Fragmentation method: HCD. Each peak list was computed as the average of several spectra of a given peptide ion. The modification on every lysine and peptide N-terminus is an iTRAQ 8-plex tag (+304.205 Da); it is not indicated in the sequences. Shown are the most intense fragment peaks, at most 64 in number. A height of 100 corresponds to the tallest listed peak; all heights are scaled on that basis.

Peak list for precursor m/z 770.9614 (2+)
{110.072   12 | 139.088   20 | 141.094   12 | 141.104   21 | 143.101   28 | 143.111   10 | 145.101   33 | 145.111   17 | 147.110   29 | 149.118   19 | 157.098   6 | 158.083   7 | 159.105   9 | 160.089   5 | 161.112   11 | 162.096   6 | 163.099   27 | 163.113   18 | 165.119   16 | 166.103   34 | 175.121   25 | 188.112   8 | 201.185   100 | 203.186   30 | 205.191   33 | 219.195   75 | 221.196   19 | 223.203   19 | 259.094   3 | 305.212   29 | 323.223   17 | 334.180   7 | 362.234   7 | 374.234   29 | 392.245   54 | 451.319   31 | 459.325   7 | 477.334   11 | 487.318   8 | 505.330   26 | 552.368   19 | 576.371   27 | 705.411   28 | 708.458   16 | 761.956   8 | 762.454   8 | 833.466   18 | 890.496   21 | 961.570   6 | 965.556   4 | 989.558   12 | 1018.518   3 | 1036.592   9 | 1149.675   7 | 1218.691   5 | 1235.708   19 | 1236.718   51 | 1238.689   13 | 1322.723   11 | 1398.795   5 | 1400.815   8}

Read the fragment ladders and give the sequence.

The uncharged mass of the precursor at m/z 770.9614 (2+) is 1539.908 Da.

y ladder from the C-terminus, baseline water + proton = 19.018:
y1 451.319: +432.301 = K(+304.21)
y2 552.368: +101.049 = T
y 708.458: +156.090 = perhaps R, or G + V (order unknown)
y 965.556: +257.098 = perhaps A + W, or E + Q (order unknown)
y 1036.592: +71.036 = A
y 1149.675: +113.083 = L/I
Beyond the last y ion, up to the whole peptide (MH+): 391.24 = S with the terminal +304.21

For the b series, read from the N-terminus and start from a proton (1.007):
b1 392.245: +391.238 = S with the terminal +304.21
b2 505.330: +113.085 = L/I
b3 576.371: +71.041 = A
b4 705.411: +129.040 = E
b5 833.466: +128.055 = Q
b6 890.496: +57.030 = G
b7 989.558: +99.062 = V
Mass difference, last b ion to MH+ minus H2O: 533.35 = perhaps K(+304.21) + T (order unknown)

Peptide match SLAEQGVTK; calc. mass 1539.908 Da. These steps cannot tell L from I.

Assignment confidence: confident, 99%
Peak annotations: y1 451.319, y2 552.368, y4 708.458, y6 965.556, y7 1036.592, y8 1149.675, b1 392.245, b2 505.330, b3 576.371, b4 705.411, b5 833.466, b6 890.496, b7 989.558, b2-H2O 487.318, a2 477.334, a7 961.570, precursor-H2O(2+) 761.956, precursor-NH3(2+) 762.454, whole tag 305.212